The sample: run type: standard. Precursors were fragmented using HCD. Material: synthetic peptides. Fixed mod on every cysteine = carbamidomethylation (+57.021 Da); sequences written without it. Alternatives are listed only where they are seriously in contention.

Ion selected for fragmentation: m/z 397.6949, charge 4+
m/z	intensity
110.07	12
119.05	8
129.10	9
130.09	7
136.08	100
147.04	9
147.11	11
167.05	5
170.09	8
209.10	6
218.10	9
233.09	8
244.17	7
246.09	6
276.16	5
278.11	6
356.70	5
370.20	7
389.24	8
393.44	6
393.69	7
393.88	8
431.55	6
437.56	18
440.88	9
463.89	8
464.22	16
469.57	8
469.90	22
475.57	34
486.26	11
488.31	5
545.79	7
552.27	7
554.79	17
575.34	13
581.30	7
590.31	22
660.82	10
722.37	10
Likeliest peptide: YNMAHSATHSVIEK
Conf.: 99%
PTMs: none
Formula: C68H106N20O22S
Calculated mass: 1586.7511 Da
Share of listed intensity explained: 71%
Neutral mass: 1586.750 Da
Annotation: {"147.11": "y1", "276.16": "y2", "389.24": "y3", "488.31": "y4", "575.34": "y5", "356.70": "y6^2+", "486.26": "y9^2+", "554.79": "y10^2+", "370.20": "y10^3+", "590.31": "y11^2+", "393.88": "y11^3+", "437.56": "y12^3+", "475.57": "y13^3+", "278.11": "b2", "129.10": "y1-H2O", "130.09": "y1-NH3", "545.79": "y10-H2O^2+", "581.30": "y11-H2O^2+", "393.44": "precursor-NH3^4+", "209.10": "int(AH)", "218.10": "int(NM-CO)", "246.09": "int(NM)", "110.07": "immonium H", "136.08": "immonium Y", "393.69": "precursor-NH3^4+ M+1"}